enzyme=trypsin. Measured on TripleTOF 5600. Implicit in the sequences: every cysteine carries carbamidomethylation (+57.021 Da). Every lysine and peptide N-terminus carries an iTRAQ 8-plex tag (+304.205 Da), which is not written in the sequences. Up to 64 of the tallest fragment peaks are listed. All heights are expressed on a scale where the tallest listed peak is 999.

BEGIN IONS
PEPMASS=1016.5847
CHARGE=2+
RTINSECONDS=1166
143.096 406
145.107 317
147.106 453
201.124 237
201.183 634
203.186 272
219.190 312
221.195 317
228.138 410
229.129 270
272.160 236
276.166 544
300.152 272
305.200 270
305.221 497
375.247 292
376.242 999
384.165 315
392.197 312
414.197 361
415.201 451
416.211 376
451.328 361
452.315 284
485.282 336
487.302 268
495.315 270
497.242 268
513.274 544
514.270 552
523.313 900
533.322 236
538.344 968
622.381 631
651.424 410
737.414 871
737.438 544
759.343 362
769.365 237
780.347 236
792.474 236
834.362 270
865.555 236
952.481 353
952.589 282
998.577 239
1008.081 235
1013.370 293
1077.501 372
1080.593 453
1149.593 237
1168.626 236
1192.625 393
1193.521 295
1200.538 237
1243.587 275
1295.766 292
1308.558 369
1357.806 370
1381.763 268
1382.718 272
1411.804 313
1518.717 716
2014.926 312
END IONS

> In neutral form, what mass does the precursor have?
Evaluating 2 × (m/z − 1.00728) gives 2031.155 Da.

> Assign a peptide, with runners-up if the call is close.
{"AFVDSGAQSTIISK": "99%"}

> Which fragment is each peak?
376.242 b1 | 538.344 y2 | 523.313 b2 | 737.414 b4 | 622.381 b3 | 651.424 y3 | 952.481 b7 | 952.589 y6 | 495.315 a2 | 1149.593 b9-H2O | 865.555 y5

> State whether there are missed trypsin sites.
It has none.